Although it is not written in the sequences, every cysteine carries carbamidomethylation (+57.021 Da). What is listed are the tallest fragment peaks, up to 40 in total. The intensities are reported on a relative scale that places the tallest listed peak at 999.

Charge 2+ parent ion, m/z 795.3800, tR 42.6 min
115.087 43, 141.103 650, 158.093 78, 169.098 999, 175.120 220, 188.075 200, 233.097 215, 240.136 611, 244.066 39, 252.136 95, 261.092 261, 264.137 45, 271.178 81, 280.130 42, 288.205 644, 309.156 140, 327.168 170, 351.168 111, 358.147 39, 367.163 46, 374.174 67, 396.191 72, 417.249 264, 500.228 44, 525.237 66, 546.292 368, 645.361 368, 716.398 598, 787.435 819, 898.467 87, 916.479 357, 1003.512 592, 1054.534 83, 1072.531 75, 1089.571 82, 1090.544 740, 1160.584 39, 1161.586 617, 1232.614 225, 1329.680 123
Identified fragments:
141.10  PA-CO internal
158.09  y1-NH3+
169.10  PA internal
175.12  y1+
233.10  a2+
240.14  PAA internal
261.09  b2+
271.18  y2-NH3+
288.21  y2+
327.17  PAAS internal
358.15  b3+
417.25  y3+
546.29  y4+
645.36  y5+
716.40  y6+
787.44  y7+
898.47  y8-H2O+
916.48  y8+
1003.51  y9+
1072.53  y10-H2O+
1090.54  y10+
1161.59  y11+
1232.61  y12+
1329.68  y13+
First choice: MEPAASSQ(deam)AAVEELR
Reliability: high
Mods: deamidation on Q8; Theoretical neutral mass: 1588.7403 Da; Precursor mass error: +3.2 ppm; Matched intensity: 88%; Source protein: SH3 domain-containing kinase-binding protein 1 (SH3KBP1, Q96B97); Residues: 599-613; Measured neutral mass: 1588.745 Da

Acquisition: Sample organism: Homo sapiens. Proteins were subjected to digestion with trypsin. Fragmentation used: HCD.